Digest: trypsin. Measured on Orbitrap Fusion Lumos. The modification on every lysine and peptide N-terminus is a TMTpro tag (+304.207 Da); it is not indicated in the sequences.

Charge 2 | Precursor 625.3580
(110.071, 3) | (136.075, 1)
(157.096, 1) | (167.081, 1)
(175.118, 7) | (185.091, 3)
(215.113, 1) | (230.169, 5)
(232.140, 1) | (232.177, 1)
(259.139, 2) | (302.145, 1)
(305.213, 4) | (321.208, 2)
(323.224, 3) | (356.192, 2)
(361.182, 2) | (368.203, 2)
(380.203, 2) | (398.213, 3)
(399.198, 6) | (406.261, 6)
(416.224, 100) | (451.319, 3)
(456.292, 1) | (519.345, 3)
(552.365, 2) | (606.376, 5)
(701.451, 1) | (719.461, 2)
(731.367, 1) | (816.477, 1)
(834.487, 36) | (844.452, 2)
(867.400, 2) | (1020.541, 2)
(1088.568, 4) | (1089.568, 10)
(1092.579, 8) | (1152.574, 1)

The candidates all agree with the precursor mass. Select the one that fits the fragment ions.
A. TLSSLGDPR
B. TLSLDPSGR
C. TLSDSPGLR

Answer: B
The counts of b and y ions that match are 6 for A, 10 for B and 6 for C.

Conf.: confident, 99%
Ions assigned: 157.096: internal PS-28, 167.081: internal PS-18, 175.118: y1, 185.091: internal PS, 215.113: y2-17, 232.140: y2, 302.145: y3-17, 305.213: whole tag, 398.213: y4-18, 399.198: y4-17, 406.261: b1, 416.224: y4, 519.345: b2, 606.376: b3, 701.451: b4-18, 719.461: b4, 731.367: y7, 816.477: b5-18, 834.487: b5, 844.452: y8